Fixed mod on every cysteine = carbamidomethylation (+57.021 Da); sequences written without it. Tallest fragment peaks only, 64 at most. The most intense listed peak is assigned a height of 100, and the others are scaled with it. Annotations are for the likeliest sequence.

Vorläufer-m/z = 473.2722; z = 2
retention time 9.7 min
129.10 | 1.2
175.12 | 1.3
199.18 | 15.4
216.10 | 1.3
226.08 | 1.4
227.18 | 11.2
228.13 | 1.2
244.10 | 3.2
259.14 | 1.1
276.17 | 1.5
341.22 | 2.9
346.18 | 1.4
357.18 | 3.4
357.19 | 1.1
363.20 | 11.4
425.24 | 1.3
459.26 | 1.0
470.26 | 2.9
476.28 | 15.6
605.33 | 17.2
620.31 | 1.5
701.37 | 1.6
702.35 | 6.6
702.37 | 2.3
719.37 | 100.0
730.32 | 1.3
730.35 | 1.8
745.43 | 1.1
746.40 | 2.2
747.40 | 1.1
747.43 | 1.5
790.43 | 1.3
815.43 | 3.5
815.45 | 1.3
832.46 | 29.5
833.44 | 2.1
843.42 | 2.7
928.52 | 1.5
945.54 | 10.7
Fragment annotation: 175.12 y1 +R; 276.17 y2 +T; 363.20 y3 +S; 476.28 y4 +I; 605.33 y5 +E; 719.37 y6 +N; 832.46 y7 +L; 227.18 b2 +IL; 341.22 b3 +N; 470.26 b4 +E; 259.14 y2-NH3; 346.18 y3-NH3; 459.26 y4-NH3; 701.37 y6-H2O; 702.35 y6-NH3; 815.43 y7-NH3; 199.18 a2; 945.54 p; 216.10 int. NE-CO; 226.08 int. NE-H2O; 228.13 int. LN; 244.10 int. NE; 357.18 int. LNE
Call: ILNEISTR 99%
Elemental formula: C40H72N12O14; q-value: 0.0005; Precursor neutral mass: 944.530 Da

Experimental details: Biological source: Strongyloides stercoralis. The sample: material: infective third-stage larvae (iL3); time: 3 days agar plate culture; extract: RapiGest SF in TEAB lysate, tryptic digest. Proteins were digested with trypsin. Data were collected on TripleTOF 5600.